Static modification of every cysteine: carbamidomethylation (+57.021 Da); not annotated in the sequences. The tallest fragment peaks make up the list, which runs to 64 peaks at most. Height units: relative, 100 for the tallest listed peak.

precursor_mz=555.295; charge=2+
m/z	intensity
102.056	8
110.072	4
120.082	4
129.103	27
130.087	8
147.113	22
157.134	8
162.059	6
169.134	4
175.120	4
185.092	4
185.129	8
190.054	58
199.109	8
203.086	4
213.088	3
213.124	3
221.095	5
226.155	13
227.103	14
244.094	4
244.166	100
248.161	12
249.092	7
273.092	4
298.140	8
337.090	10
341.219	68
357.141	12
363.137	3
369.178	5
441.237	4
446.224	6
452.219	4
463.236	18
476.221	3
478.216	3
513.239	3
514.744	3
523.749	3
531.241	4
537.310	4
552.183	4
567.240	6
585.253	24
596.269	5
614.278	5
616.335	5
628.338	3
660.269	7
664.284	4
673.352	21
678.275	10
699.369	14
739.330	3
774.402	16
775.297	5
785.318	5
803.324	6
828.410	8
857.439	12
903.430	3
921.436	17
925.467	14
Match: IAPEAATDPPK
Confidence: high, 99%
PTMs: none
Molecular formula: C49H80N12O17
Explained intensity: 51%
Bond coverage: 7 of 10
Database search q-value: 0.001
Measured neutral mass: 1108.575 Da
Specificity: one end was not made by the enzyme
Peak annotations:
102.056	8	imm E
110.072	4	n/a
120.082	4	n/a
129.103	27	y1-H2O
130.087	8	y1-NH3
147.113	22	y1
157.134	8	a2
162.059	6	n/a
169.134	4	n/a
175.120	4	n/a
185.092	4	n/a
185.129	8	b2
190.054	58	n/a
199.109	8	n/a
203.086	4	n/a
213.088	3	n/a
213.124	3	n/a
221.095	5	n/a
226.155	13	y2-H2O
227.103	14	n/a
244.094	4	n/a
244.166	100	y2
248.161	12	n/a
249.092	7	n/a
273.092	4	n/a
298.140	8	internal APE
337.090	10	n/a
341.219	68	y3
357.141	12	n/a
363.137	3	n/a
369.178	5	internal APEA
441.237	4	n/a
446.224	6	n/a
452.219	4	n/a
463.236	18	y9²⁺
476.221	3	n/a
478.216	3	n/a
513.239	3	n/a
514.744	3	n/a
523.749	3	n/a
531.241	4	n/a
537.310	4	n/a
552.183	4	n/a
567.240	6	n/a
585.253	24	internal PEAATD
596.269	5	n/a
614.278	5	n/a
616.335	5	n/a
628.338	3	y6
660.269	7	n/a
664.284	4	n/a
673.352	21	n/a
678.275	10	n/a
699.369	14	y7
739.330	3	n/a
774.402	16	n/a
775.297	5	n/a
785.318	5	n/a
803.324	6	n/a
828.410	8	y8
857.439	12	n/a
903.430	3	n/a
921.436	17	n/a
925.467	14	y9

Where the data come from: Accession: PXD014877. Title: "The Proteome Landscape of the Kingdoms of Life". Conditions of this sample: organism: Gallus gallus; fraction: high-pH fraction 7. The digestion used trypsin. Fragmentation was carried out by HCD, with Q Exactive as the instrument.